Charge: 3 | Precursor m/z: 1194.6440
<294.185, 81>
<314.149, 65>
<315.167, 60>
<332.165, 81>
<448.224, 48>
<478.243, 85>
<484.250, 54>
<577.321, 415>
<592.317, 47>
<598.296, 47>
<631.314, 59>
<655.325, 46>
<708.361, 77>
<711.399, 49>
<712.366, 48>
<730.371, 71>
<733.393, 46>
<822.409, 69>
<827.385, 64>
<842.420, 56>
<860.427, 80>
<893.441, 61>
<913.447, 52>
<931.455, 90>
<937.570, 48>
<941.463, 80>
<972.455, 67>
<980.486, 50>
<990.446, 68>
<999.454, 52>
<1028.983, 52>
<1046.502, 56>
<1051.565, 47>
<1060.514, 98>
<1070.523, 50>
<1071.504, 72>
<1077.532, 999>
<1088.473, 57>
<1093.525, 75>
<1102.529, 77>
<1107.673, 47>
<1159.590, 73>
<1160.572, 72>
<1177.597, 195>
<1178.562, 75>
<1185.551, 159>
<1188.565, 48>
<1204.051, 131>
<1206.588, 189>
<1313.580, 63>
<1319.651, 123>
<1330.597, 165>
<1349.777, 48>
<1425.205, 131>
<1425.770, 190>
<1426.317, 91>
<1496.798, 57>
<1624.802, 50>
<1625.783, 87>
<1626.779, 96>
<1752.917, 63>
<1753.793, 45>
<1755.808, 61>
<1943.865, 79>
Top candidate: SGVAYIAAPSGSAADKVVIEAC(cam)DELGIILAHTNLR
Probability correct: 60%
Next best: other, 40%
Neutral mass: 3580.910 Da
Labelled peaks:
<294.185, 81> = unknown
<314.149, 65> = unknown
<315.167, 60> = b4
<332.165, 81> = unknown
<448.224, 48> = unknown
<478.243, 85> = unknown
<484.250, 54> = unknown
<577.321, 415> = unknown
<592.317, 47> = unknown
<598.296, 47> = unknown
<631.314, 59> = unknown
<655.325, 46> = unknown
<708.361, 77> = unknown
<711.399, 49> = y6
<712.366, 48> = unknown
<730.371, 71> = unknown
<733.393, 46> = b8
<822.409, 69> = unknown
<827.385, 64> = unknown
<842.420, 56> = unknown
<860.427, 80> = unknown
<893.441, 61> = unknown
<913.447, 52> = unknown
<931.455, 90> = unknown
<937.570, 48> = y8
<941.463, 80> = unknown
<972.455, 67> = unknown
<980.486, 50> = unknown
<990.446, 68> = unknown
<999.454, 52> = unknown
<1028.983, 52> = unknown
<1046.502, 56> = unknown
<1051.565, 47> = unknown
<1060.514, 98> = unknown
<1070.523, 50> = unknown
<1071.504, 72> = unknown
<1077.532, 999> = unknown
<1088.473, 57> = unknown
<1093.525, 75> = unknown
<1102.529, 77> = unknown
<1107.673, 47> = y10
<1159.590, 73> = unknown
<1160.572, 72> = unknown
<1177.597, 195> = unknown
<1178.562, 75> = unknown
<1185.551, 159> = unknown
<1188.565, 48> = unknown
<1204.051, 131> = unknown
<1206.588, 189> = unknown
<1313.580, 63> = unknown
<1319.651, 123> = unknown
<1330.597, 165> = unknown
<1349.777, 48> = y12
<1425.205, 131> = unknown
<1425.770, 190> = unknown
<1426.317, 91> = unknown
<1496.798, 57> = unknown
<1624.802, 50> = unknown
<1625.783, 87> = unknown
<1626.779, 96> = unknown
<1752.917, 63> = unknown
<1753.793, 45> = unknown
<1755.808, 61> = unknown
<1943.865, 79> = unknown

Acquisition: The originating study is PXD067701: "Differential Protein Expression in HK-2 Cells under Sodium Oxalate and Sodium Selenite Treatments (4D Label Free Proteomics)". The sample comes from Homo sapiens. Digestion of the proteins employed trypsin. Tandem mass spectra were obtained on Q Exactive by means of HCD fragmentation.